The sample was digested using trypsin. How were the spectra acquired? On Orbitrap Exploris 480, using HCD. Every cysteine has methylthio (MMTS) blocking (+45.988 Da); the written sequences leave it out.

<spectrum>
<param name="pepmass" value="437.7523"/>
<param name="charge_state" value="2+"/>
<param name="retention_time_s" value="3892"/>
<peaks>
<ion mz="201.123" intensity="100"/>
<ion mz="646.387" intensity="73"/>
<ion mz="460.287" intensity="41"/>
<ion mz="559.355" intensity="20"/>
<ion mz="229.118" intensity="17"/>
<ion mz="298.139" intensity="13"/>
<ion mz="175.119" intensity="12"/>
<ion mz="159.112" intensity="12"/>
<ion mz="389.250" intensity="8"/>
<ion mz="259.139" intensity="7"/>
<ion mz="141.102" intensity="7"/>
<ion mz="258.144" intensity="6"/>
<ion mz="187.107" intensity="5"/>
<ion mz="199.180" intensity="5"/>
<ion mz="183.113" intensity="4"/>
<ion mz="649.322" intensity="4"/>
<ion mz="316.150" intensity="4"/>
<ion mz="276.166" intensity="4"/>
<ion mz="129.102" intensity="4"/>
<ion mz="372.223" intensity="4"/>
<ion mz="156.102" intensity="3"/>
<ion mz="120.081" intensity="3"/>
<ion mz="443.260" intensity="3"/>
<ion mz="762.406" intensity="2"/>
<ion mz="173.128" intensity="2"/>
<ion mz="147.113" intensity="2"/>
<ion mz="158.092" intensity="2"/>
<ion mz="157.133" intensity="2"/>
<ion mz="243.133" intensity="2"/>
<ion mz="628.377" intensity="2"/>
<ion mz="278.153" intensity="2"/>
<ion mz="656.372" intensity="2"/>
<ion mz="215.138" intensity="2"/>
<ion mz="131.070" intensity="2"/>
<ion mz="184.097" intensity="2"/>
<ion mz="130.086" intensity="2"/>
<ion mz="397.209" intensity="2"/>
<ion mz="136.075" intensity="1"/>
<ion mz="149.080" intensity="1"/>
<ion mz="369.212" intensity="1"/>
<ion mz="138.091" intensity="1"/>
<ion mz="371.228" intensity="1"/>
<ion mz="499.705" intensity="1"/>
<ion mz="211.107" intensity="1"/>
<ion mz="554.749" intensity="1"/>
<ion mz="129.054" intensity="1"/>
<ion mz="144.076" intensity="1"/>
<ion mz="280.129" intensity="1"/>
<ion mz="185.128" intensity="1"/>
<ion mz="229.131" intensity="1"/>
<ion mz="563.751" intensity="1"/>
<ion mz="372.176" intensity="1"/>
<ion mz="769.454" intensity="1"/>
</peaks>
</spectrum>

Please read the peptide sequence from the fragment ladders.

The neutral mass is 873.490 Da for the 2+ precursor at m/z 437.7523.

y ladder (C-terminus first), start = water + proton (19.018):
y1 175.119: +156.101 = R
y2 276.166: +101.047 = T
y3 389.250: +113.084 = L/I
y4 460.287: +71.037 = A
y5 559.355: +99.068 = V
y6 646.387: +87.032 = S
Spacing between the final y ion and MH+: 228.11 = a gap that fits D + L/I, or E + V, or M + P (order open)

b series, read from the N-terminus, starting from a proton (1.007):
b2 229.118: +228.111 = a gap that fits D + L/I, or E + V, or M + P (order open)
b3 316.150: +87.032 = S

Putting the steps together: [228.111]SVALTR. This is not a full sequence. L is written for L/I.

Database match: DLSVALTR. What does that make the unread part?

DL weighs 228.111, for the gap of 228.111.
Whole peptide: calculated 873.492 Da, measured 873.490.

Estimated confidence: 0.99
Marked peaks:
m/z 157.13: AL-CO internal
m/z 158.09: y1-NH3
m/z 159.11: SV-CO internal
m/z 175.12: y1
m/z 185.13: AL internal
m/z 187.11: SV internal
m/z 201.12: a2
m/z 211.11: b2-H2O
m/z 215.14: LT internal
m/z 229.12: b2
m/z 258.14: SVA internal
m/z 259.14: y2-NH3
m/z 276.17: y2
m/z 298.14: b3-H2O
m/z 316.15: b3
m/z 371.23: LSVA internal
m/z 372.22: y3-NH3
m/z 389.25: y3
m/z 397.21: b4-H2O
m/z 443.26: y4-NH3
m/z 460.29: y4
m/z 559.36: y5
m/z 628.38: y6-H2O
m/z 646.39: y6